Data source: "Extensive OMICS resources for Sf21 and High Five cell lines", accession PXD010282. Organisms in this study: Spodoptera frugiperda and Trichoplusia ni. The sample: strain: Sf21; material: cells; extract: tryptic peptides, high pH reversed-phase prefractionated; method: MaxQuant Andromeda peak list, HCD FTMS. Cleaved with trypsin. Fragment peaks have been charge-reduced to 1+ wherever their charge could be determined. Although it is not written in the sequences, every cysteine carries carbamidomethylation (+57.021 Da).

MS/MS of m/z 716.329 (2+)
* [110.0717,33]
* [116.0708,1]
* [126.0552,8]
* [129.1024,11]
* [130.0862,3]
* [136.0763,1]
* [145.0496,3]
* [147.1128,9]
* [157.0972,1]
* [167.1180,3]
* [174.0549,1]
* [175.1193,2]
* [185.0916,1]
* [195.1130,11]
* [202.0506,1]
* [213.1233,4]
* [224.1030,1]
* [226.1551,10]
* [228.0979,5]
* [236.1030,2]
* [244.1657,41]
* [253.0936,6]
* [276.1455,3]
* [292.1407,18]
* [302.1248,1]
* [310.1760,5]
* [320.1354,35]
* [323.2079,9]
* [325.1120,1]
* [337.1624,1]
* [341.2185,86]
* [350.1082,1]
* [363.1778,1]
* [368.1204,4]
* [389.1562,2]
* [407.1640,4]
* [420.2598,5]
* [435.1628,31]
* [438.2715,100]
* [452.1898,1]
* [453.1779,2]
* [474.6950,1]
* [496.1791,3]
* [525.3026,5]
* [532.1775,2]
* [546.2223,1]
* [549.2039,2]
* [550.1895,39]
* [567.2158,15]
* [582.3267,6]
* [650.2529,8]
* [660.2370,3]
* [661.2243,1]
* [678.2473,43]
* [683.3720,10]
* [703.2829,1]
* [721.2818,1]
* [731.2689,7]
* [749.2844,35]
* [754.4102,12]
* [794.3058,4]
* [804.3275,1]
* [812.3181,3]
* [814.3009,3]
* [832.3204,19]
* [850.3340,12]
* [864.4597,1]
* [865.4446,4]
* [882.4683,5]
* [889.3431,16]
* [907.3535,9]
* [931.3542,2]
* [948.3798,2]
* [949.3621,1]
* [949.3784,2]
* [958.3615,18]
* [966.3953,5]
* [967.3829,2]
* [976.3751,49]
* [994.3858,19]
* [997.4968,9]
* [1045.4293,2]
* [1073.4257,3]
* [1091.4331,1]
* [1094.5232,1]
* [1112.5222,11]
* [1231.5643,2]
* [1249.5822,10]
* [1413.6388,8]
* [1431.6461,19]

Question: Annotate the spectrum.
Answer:
147.1128 y1
244.1657 y2
341.2185 y3
438.2715 y4
525.3026 y5
582.3267 y6
683.3720 y7
754.4102 y8
882.4683 y9
997.4968 y10
1112.5222 y11
1249.5822 y12
320.1354 b3
435.1628 b4
550.1895 b5
678.2473 b6
749.2844 b7
850.3340 b8
907.3535 b9
994.3858 b10
1091.4331 b11
546.2223 b11²⁺
129.1024 y1-H2O
130.0862 y1-NH3
226.1551 y2-H2O
323.2079 y3-H2O
420.2598 y4-H2O
864.4597 y9-H2O
865.4446 y9-NH3
1231.5643 y12-H2O
302.1248 b3-H2O
532.1775 b5-H2O
660.2370 b6-H2O
661.2243 b6-NH3
731.2689 b7-H2O
832.3204 b8-H2O
889.3431 b9-H2O
976.3751 b10-H2O
1073.4257 b11-H2O
292.1407 a3
650.2529 a6
966.3953 a10
1431.6461 p
157.0972 SP-CO internal
167.1180 PP-CO internal
185.0916 SP internal
195.1130 PP internal
253.0936 HD internal
368.1204 HDD internal
496.1791 HDDQ internal
110.0717 H immonium

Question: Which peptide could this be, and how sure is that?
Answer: [Gln->pyro-Glu]-QAHDDQATGSPPPK
Assignment confidence: 99%
Other candidates: none

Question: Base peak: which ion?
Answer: The m/z 438.2715 peak is y4, meaning the last 4 residues (PPPK), charge 1+.

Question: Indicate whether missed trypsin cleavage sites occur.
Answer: None were missed.

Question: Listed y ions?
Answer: y1, y2, y3, y4, y5, y6, y7, y8, y9, y10, y11 and y12.